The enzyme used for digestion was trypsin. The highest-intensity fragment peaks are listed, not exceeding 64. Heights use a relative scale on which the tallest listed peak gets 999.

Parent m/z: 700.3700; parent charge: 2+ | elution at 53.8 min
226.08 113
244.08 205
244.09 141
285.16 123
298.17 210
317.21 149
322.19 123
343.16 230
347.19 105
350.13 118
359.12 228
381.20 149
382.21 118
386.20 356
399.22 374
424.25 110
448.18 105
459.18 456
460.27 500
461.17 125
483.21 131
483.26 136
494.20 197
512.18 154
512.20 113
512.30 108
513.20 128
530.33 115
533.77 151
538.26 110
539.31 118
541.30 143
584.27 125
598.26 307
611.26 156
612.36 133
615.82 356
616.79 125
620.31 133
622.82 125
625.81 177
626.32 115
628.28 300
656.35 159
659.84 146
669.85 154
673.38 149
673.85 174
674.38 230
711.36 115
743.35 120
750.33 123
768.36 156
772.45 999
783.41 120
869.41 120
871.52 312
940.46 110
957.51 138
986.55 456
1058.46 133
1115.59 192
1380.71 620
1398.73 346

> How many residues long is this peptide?
It has 13 residues.

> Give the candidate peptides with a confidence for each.
GLNEDVVNVLAEK
Conf.: 99%

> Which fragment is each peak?
285.16 b3; 347.19 y3; 359.12 NED internal; 460.27 y4; 512.20 b5-17; 611.26 b6-17; 628.28 b6; 656.35 y6-17; 673.38 y6; 772.45 y7; 871.52 y8; 940.46 b9; 986.55 y9; 1115.59 y10

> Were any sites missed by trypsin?
Zero.